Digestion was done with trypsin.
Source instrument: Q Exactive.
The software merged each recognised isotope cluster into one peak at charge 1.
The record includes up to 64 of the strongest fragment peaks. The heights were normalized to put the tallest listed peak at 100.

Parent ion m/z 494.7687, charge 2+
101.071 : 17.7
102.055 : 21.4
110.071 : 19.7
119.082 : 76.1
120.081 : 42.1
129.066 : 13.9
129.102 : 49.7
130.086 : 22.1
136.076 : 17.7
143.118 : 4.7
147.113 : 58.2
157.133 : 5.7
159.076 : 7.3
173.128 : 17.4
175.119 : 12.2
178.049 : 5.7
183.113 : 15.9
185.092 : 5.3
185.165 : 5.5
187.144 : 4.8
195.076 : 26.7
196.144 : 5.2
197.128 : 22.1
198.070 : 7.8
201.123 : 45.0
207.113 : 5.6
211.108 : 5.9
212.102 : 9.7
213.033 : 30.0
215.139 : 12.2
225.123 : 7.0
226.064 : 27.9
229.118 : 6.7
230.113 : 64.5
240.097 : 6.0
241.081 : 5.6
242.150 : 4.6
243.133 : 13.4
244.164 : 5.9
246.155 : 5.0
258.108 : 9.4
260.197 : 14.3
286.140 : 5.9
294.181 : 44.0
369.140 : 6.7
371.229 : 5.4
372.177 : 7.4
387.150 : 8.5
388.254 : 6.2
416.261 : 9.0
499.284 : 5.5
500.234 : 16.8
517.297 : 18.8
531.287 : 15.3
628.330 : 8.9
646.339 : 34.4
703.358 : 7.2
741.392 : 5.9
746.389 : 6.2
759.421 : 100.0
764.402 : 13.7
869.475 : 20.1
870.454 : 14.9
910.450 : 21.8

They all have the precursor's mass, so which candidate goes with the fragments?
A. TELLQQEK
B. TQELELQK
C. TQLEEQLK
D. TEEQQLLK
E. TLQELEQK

Candidate C: TQLEEQLK.

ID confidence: very strong
Fragment matches: y1 = 147.11, y2 = 260.20, y3 = 388.25, y4 = 517.30, y5 = 646.34, y6 = 759.42, b2 = 230.11, y1-H2O = 129.10, y1-NH3 = 130.09, y3-NH3 = 371.23, y4-H2O = 499.28, y5-H2O = 628.33, y7-H2O = 869.48, y7-NH3 = 870.45, b2-H2O = 212.10, internal-EEQ-H2O = 369.14, internal-LEE = 372.18, internal-EEQ = 387.15, internal-QLEE = 500.23, imm. Q = 101.07, imm. E = 102.06